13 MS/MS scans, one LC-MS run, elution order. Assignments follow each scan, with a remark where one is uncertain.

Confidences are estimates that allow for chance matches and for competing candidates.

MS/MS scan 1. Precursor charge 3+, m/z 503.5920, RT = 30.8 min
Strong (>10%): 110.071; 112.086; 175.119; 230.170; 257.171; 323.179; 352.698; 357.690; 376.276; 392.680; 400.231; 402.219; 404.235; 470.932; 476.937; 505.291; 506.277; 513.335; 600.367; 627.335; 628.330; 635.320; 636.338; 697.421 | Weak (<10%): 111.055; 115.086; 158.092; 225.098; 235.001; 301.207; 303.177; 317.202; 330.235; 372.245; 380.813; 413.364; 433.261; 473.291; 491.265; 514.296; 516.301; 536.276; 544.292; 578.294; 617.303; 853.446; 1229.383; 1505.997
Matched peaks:
- immonium H, 110.07
- immonium R-NH3, 112.09
- cleaved tag, 230.17
- y2++, 257.17
- b4++, 323.18
- b5-H3PO4++, 357.69
- y1, 376.28
- b2, 402.22
- p-H3PO4+++, 470.93
- y7-H3PO4++, 505.29
- y2, 513.34
- y3, 600.37
- b4-NH3, 628.33
- y4, 697.42
Match: [+229.1629]-GDSRS[+79.9663]PSHK[+229.1629] (98%)

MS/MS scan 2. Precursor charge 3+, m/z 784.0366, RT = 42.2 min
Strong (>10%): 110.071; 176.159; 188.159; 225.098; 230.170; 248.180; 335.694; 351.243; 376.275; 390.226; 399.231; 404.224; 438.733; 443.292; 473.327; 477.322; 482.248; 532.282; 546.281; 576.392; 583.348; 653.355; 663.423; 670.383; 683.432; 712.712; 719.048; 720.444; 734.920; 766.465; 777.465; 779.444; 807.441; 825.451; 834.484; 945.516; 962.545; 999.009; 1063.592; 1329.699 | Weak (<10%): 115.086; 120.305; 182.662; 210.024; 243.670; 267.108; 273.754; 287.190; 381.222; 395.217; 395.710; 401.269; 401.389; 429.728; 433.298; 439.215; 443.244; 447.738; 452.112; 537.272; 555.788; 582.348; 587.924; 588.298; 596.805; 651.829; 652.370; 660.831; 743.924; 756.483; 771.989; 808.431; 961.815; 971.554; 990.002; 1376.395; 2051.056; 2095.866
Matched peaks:
- immonium H, 110.07
- internal-SH, 225.10
- cleaved tag, 230.17
- b1, 287.19
- b5-H3PO4++, 335.69
- y1, 376.28
- b6-H3PO4++, 404.22
- b2, 443.29
- b7-H3PO4++, 447.74
- y2, 477.32
- y3, 576.39
- b4-H3PO4, 583.35
- y4, 663.42
- b5-H3PO4, 670.38
- y5, 720.44
- y6, 777.47
- b6-H3PO4, 807.44
- y7, 834.48
- y8-NH3, 945.52
- y8, 962.55
- y9, 1063.59
Match: [+229.1629]-GRAS[+79.9663]SHSS[+79.9663]QTQGGGSVTK[+229.1629] (50%); or [+229.1629]-GRASS[+79.9663]HSS[+79.9663]QTQGGGSVTK[+229.1629] (30%); or [+229.1629]-GRAS[+79.9663]SHS[+79.9663]SQTQGGGSVTK[+229.1629] (5%); or none of these (15%)
The site of the modification is ambiguous.

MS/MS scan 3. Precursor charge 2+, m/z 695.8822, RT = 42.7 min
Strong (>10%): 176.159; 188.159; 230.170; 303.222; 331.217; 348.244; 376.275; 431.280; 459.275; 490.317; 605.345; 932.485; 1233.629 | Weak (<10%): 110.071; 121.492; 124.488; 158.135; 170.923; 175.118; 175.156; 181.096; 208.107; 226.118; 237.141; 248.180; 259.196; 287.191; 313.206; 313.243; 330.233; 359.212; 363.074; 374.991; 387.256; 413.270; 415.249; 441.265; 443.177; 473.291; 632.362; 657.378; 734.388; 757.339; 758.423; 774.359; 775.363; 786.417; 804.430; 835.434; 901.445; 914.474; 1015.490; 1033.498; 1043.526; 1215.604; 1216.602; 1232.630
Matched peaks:
- internal-QP, 226.12
- cleaved tag, 230.17
- a1, 303.22
- b1, 331.22
- y1, 376.28
- a2, 431.28
- b2-H2O, 441.27
- internal-PTED, 443.18
- b2, 459.28
- y2-NH3, 473.29
- y2, 490.32
- y3, 605.35
- b4, 657.38
- y4, 734.39
- a5, 758.42
- b5, 786.42
- y5, 835.43
- b6, 901.45
- y6-H2O, 914.47
- y6, 932.49
- b7, 1015.49
- y7-NH3, 1043.53
Match: [+229.1629]-TQPTEDNK[+229.1629] (99%)

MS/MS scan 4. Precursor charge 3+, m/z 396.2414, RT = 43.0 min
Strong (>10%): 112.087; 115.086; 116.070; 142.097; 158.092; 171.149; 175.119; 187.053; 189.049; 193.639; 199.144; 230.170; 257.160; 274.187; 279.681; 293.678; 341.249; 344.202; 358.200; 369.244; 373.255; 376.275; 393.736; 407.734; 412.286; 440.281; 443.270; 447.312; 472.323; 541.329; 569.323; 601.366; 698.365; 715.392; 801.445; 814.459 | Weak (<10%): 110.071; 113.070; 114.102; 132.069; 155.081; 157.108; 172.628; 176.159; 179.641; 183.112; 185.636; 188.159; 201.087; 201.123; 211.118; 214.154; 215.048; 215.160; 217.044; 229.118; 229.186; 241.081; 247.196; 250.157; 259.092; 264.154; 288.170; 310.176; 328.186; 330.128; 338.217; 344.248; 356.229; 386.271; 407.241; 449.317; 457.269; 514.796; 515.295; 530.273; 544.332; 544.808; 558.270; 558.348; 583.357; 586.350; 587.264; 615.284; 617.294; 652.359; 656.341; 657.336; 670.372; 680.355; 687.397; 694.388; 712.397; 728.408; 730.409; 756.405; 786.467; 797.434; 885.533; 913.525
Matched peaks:
- immonium R-NH3, 112.09
- y1-H2O, 157.11
- y1-NH3, 158.09
- internal-VV-CO, 171.15
- y1, 175.12
- b1++, 193.64
- internal-VV, 199.14
- internal-AE, 201.09
- internal-EV-CO, 201.12
- internal-EV, 229.12
- cleaved tag, 230.17
- internal-EE-H2O, 241.08
- y2-NH3, 257.16
- internal-EE, 259.09
- y2, 274.19
- b3++, 293.68
- internal-EVV-H2O, 310.18
- internal-EVV, 328.19
- internal-AEE, 330.13
- y3-NH3, 356.23
- b4++, 358.20
- y3, 373.26
- b1, 386.27
- b5++, 407.73
- b2-NH3, 440.28
- b6++, 457.27
- y4, 472.32
- b3-NH3, 569.32
- y5-H2O, 583.36
- b3, 586.35
- y5, 601.37
- a4, 687.40
- b4-NH3, 698.37
- y6-H2O, 712.40
- b4, 715.39
- y6, 730.41
- a5, 786.47
- b5-NH3, 797.43
- y7, 801.45
- b5, 814.46
- a6, 885.53
- b6, 913.53
Match: [+229.1629]-RAEEVVVR (99%)

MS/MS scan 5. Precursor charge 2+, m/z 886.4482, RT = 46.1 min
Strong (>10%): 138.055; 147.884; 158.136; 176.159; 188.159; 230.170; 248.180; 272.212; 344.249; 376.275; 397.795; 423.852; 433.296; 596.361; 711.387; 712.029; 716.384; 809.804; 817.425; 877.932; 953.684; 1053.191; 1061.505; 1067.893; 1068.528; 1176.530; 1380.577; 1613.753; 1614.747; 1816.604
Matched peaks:
- cleaved tag, 230.17
- y1, 376.28
- y2, 433.30
- y3, 596.36
- y4, 711.39
- b4, 716.38
- p-NH3++, 877.93
- b7, 1061.51
- b8, 1176.53
Match: [+229.1629]-RSNEETDDYGK[+229.1629] (99%)

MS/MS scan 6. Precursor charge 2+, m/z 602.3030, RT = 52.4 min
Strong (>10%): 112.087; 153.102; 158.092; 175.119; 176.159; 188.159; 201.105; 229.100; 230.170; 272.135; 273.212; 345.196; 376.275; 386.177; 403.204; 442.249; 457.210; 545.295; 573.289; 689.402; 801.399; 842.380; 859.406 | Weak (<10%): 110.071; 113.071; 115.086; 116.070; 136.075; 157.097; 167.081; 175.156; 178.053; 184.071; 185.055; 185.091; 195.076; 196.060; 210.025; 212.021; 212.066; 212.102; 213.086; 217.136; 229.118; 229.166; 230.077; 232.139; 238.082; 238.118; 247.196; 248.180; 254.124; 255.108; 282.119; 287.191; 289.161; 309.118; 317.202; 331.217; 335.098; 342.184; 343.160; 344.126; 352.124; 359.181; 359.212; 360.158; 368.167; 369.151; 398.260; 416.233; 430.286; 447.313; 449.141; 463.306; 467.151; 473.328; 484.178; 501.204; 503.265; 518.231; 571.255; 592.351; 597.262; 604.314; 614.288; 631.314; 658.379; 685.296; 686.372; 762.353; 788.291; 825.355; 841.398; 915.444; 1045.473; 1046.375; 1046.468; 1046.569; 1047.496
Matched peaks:
- immonium R-NH3, 112.09
- y1-NH3, 158.09
- y1, 175.12
- internal-PM-CO, 201.11
- internal-PM, 229.10
- internal-ID, 229.12
- internal-DN, 230.08
- cleaved tag, 230.17
- y2-NH3, 272.14
- y2, 289.16
- a1, 317.20
- internal-PMI, 342.18
- internal-IDN, 343.16
- b1, 345.20
- internal-MID, 360.16
- y3-NH3, 386.18
- y3, 403.20
- b2, 442.25
- internal-PMID, 457.21
- y4-NH3, 501.20
- y4, 518.23
- a3, 545.30
- internal-PMIDN, 571.26
- b3, 573.29
- y5-NH3, 614.29
- y5, 631.31
- a4, 658.38
- internal-PMIDNN, 685.30
- b4, 686.37
- y6, 762.35
- b5, 801.40
- y7-H2O, 841.40
- y7-NH3, 842.38
- y7, 859.41
- b6, 915.44
Match: [+229.1629]-DPMIDNNR (99%)

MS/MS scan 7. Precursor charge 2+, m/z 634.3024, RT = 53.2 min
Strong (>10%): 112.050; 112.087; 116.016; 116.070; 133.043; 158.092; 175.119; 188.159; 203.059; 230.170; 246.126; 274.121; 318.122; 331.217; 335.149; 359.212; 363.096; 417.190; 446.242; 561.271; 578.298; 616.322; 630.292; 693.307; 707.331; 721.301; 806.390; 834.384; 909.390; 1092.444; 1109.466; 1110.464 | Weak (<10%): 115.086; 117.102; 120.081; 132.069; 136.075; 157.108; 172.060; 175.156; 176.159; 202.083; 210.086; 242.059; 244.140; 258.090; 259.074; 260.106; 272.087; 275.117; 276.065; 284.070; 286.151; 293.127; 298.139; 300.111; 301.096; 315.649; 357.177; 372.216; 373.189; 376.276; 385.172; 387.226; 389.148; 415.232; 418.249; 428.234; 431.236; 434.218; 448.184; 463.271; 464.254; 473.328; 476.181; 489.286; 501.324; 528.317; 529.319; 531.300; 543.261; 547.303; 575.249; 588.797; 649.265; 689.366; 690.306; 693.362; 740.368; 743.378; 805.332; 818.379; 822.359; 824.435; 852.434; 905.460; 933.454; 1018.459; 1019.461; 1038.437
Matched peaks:
- immonium R-NH3, 112.09
- immonium C(cam), 133.04
- y1-H2O, 157.11
- y1-NH3, 158.09
- y1, 175.12
- cleaved tag, 230.17
- internal-C[+57.0215]L-CO, 246.13
- internal-VC[+57.0215], 260.11
- internal-C[+57.0215]L, 274.12
- internal-DC[+57.0215], 276.07
- y2-NH3, 318.12
- a1, 331.22
- y2, 335.15
- b1, 359.21
- internal-SDC[+57.0215], 363.10
- internal-C[+57.0215]LV, 373.19
- internal-DC[+57.0215]L, 389.15
- y3-NH3, 417.19
- a2, 418.25
- b2-H2O, 428.23
- y3, 434.22
- b2, 446.24
- internal-SDC[+57.0215]L, 476.18
- b3-H2O, 543.26
- y4, 547.30
- b3, 561.27
- y5-NH3, 690.31
- a4, 693.31
- y5, 707.33
- b4, 721.30
- y6-NH3, 805.33
- a5, 806.39
- y6, 822.36
- b5, 834.38
- a6, 905.46
- y7, 909.39
- b6, 933.45
Match: [+229.1629]-ESDC[+57.0215]LVC[+57.0215]R (99%)

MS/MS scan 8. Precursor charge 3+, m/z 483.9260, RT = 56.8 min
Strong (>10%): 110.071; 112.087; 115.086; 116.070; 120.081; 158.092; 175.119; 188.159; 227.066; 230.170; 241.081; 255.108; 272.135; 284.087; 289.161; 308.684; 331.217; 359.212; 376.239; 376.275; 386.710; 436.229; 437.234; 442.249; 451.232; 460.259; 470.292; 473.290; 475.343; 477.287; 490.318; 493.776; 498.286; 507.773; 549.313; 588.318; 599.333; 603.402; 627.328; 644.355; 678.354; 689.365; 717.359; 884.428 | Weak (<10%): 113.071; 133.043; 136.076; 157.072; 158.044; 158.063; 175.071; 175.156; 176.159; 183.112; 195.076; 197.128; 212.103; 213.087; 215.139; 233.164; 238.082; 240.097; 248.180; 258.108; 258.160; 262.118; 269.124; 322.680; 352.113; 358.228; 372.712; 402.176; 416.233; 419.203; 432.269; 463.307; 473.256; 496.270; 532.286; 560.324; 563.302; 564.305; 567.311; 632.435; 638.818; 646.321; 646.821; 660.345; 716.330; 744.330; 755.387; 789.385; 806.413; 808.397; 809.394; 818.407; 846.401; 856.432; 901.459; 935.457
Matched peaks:
- immonium R-NH3, 112.09
- immonium F, 120.08
- y1-NH3, 158.09
- y1, 175.12
- cleaved tag, 230.17
- b2++, 258.16
- y2-NH3, 272.14
- y2, 289.16
- b3++, 322.68
- a1, 331.22
- b1, 359.21
- b4++, 386.71
- y3-NH3, 419.20
- y3, 436.23
- b5++, 451.23
- b2-NH3, 498.29
- b6++, 507.77
- y4-NH3, 532.29
- y4, 549.31
- b3-NH3, 627.33
- b3, 644.36
- y5-H2O, 660.35
- y5, 678.35
- b4-NH3, 755.39
- y6-NH3, 789.39
- y6, 806.41
- b5-NH3, 884.43
- b5, 901.46
- y7, 935.46
Match: [+229.1629]-EREQELFNR (99%)

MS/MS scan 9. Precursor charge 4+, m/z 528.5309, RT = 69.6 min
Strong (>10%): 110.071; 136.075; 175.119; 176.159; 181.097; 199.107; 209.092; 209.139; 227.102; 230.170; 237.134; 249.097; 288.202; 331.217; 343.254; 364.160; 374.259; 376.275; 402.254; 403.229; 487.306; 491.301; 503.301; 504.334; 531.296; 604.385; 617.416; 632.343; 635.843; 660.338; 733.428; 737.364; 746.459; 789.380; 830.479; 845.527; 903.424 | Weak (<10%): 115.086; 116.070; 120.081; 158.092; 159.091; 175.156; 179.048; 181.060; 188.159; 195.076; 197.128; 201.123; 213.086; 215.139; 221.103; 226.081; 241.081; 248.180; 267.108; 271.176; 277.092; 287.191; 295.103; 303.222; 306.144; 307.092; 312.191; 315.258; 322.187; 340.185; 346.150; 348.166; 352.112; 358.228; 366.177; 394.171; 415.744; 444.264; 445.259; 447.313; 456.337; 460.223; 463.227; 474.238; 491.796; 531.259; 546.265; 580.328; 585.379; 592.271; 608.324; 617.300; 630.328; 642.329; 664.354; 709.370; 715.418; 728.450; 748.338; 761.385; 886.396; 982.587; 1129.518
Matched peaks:
- immonium H, 110.07
- internal-PE-CO, 199.11
- internal-PE-H2O, 209.09
- internal-HV-CO, 209.14
- internal-PE, 227.10
- cleaved tag, 230.17
- internal-HV, 237.13
- internal-EH-H2O, 249.10
- internal-EH, 267.11
- a1, 303.22
- b1, 331.22
- internal-PEH-H2O, 346.15
- internal-EHV-H2O, 348.17
- internal-PEH, 364.16
- internal-EHV, 366.18
- a2, 374.26
- y1, 376.28
- b2, 402.25
- internal-PEHV, 463.23
- y2-NH3, 487.31
- y6++, 491.80
- a3, 503.30
- y2, 504.33
- b3, 531.30
- internal-PEHVE, 592.27
- y3, 617.42
- a4, 632.34
- b4-H2O, 642.33
- b4, 660.34
- y4-H2O, 728.45
- y4, 746.46
- a5, 761.39
- b5, 789.38
- y5, 845.53
- b6-NH3, 886.40
- b6, 903.42
- y6, 982.59
- b8, 1129.52
Match: [+229.1629]-TAEEENPEHVEIQK[+229.1629] (99%)

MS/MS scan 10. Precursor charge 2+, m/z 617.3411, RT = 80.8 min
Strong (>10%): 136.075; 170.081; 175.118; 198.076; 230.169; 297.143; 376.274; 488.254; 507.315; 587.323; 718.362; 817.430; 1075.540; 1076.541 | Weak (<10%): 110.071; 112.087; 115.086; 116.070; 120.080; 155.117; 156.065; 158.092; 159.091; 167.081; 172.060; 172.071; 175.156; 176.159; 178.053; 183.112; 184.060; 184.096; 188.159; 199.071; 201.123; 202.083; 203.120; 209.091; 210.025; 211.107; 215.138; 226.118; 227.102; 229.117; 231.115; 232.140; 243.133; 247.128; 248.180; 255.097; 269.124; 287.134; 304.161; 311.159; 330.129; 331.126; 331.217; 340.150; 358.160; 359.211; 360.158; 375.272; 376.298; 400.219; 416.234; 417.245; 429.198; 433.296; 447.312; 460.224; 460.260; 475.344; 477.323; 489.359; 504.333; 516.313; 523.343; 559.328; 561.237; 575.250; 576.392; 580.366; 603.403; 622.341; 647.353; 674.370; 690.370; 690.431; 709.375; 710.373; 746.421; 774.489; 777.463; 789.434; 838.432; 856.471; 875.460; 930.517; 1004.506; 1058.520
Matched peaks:
- immonium R-NH3, 112.09
- y1-NH3, 158.09
- y1, 175.12
- cleaved tag, 230.17
- y2-NH3, 287.13
- y2, 304.16
- a1, 331.22
- b1, 359.21
- internal-EVM, 360.16
- y3-NH3, 400.22
- y3, 417.25
- a2, 460.26
- b2, 488.25
- y4, 516.31
- a3, 559.33
- b3, 587.32
- y5, 647.35
- a4, 690.37
- b4, 718.36
- y6, 746.42
- a5, 789.43
- b5, 817.43
- y7, 875.46
- b6, 930.52
Match: [+229.1629]-EEVMVLER (99%)

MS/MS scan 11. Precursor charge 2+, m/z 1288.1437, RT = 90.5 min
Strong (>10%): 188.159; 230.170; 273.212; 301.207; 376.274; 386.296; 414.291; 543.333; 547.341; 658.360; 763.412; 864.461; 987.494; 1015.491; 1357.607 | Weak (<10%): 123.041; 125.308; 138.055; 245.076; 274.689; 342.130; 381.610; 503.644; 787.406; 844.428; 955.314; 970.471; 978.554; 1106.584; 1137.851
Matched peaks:
- cleaved tag, 230.17
- internal-ED, 245.08
- a1, 273.21
- b1, 301.21
- internal-PDE, 342.13
- y1, 376.27
- a2, 386.30
- b2, 414.29
- b3, 543.33
- y3, 547.34
- b4, 658.36
- y5, 763.41
- b5, 787.41
- b6, 844.43
- y6, 864.46
- a8, 987.49
- b8, 1015.49
- y8, 1106.58
Match: [+229.1629]-AIEDEGGNPDEIEITSEGNK[+229.1629] (99%)

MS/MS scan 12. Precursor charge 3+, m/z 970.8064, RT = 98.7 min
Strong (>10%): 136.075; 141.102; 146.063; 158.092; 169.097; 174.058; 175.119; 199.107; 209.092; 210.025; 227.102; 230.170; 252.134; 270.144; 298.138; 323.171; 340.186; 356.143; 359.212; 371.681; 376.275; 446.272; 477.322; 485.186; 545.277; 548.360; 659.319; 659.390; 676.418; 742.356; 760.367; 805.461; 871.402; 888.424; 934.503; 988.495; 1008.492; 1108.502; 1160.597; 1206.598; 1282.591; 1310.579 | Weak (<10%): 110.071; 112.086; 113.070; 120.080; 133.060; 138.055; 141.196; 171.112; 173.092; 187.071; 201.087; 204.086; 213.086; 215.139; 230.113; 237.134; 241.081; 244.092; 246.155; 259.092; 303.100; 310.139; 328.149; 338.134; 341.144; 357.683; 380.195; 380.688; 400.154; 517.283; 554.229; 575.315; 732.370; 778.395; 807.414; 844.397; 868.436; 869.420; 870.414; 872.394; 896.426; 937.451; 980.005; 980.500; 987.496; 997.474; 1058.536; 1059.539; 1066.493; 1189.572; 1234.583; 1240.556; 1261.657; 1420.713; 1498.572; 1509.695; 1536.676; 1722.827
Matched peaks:
- immonium R-NH3, 112.09
- a1, 146.06
- b1, 174.06
- cleaved tag, 230.17
- internal-PAT-H2O, 252.13
- internal-PAT, 270.14
- internal-EPA, 298.14
- b2, 303.10
- internal-TPE-H2O, 310.14
- internal-TPE, 328.15
- internal-PEE-H2O, 338.13
- internal-PEL, 340.19
- internal-PEE, 356.14
- y1, 376.28
- b3, 400.15
- y2, 477.32
- internal-PEEE, 485.19
- y3, 548.36
- b5-H2O, 554.23
- y4-NH3, 659.39
- y4, 676.42
- y5, 805.46
- a8, 868.44
- b8, 896.43
- y6, 934.50
- b10, 1108.50
- y8, 1160.60
- a12, 1282.59
- b12, 1310.58
- b14, 1536.68
Match: [+42.0106]-MEPATAPRPDMAPELTPEEEQATK[+229.1629] (99%)

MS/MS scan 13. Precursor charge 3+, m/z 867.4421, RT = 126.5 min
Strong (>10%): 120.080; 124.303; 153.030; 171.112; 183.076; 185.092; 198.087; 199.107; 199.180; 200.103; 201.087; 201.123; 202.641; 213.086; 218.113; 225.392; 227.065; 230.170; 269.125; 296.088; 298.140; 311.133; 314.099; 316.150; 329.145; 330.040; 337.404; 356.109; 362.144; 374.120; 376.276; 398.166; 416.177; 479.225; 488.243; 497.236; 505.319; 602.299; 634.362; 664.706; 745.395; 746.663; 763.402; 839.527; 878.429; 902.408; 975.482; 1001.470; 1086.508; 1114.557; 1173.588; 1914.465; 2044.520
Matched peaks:
- internal-PT-CO, 171.11
- b2-H2O, 183.08
- internal-PD-CO, 185.09
- internal-PT, 199.11
- internal-AQ, 200.10
- b2, 201.09
- internal-SI, 201.12
- internal-PD, 213.09
- cleaved tag, 230.17
- internal-SVE-H2O, 298.14
- b3-H2O, 311.13
- internal-SVE, 316.15
- b3, 329.15
- internal-EED-H2O, 356.11
- internal-EED, 374.12
- y1, 376.28
- b4-H2O, 398.17
- b4, 416.18
- y6++, 488.24
- b5-H2O, 497.24
- y2, 505.32
- y3, 634.36
- y4-H2O, 745.40
- y4, 763.40
- y5, 878.43
- y6, 975.48
- y8, 1173.59
Match: [+42.0106]-SAQSVEEDSILIIPTPDEEEK[+229.1629] (99%)

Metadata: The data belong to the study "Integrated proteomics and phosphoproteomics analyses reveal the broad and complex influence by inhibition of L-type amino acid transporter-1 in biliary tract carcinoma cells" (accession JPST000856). This sample is of Homo sapiens origin. Cells treated with JPH203 for 1 day; proteins digested, TMT-labelled, phosphopeptides enriched by immobilized metal affinity chromatography (IMAC) or whole proteome analysed; fractionated; LC-MS/MS on Q Exactive with MS2-based TMT quantitation. Experimental condition: strain: KKU-213; material: biliary tract cancer cells; extract: whole proteome. Protease for the digest: trypsin. Tandem mass spectra were obtained on Q Exactive.